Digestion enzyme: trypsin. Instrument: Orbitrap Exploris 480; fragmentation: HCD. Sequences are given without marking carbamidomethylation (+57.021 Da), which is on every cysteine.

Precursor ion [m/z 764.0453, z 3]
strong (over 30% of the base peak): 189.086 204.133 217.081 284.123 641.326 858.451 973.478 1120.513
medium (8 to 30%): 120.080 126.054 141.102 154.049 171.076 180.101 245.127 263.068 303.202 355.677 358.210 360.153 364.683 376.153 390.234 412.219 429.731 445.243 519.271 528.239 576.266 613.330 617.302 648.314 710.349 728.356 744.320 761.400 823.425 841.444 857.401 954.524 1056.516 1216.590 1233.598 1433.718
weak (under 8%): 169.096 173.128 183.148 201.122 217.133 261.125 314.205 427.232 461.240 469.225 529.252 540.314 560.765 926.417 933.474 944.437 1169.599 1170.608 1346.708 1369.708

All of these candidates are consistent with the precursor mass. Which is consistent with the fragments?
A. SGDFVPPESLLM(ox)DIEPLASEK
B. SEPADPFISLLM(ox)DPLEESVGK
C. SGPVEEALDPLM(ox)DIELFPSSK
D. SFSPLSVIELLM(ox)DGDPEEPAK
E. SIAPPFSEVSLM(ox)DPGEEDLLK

Option B.

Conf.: 99%
Interpreted peaks: 204.133: y(2), 303.202: y(3), 390.234: y(4), 519.271: y(5), 648.314: y(6), 761.400: y(7), 858.451: y(8), 429.731: y(8)^2, 973.478: y(9), 1120.513: y(10), 560.765: y(10)^2, 1233.598: y(11), 617.302: y(11)^2, 1433.718: y(13), 217.081: b(2), 744.320: b(7), 857.401: b(8), 944.437: b(9), 1170.608: b(11), 1056.516: y(10)-CH4SO, 1169.599: y(11)-CH4SO, 1369.708: y(13)-CH4SO, 926.417: b(9)-H2O, 189.086: a(2), 141.102: internal PA-CO, 169.096: internal PA, 173.128: internal IS-CO, 201.122: internal IS, 217.133: internal PF-CO, 245.127: internal PF, 261.125: internal LM(ox), 263.068: internal M(ox)D, 284.123: internal PAD, 314.205: internal ISL, 358.210: internal PFI, 360.153: internal DPF, 376.153: internal LM(ox)D, 445.243: internal PFIS, 461.240: internal SLLM(ox), 469.225: internal PLEE, 528.239: internal PADPF, 641.326: internal PADPFI, 120.080: immonium F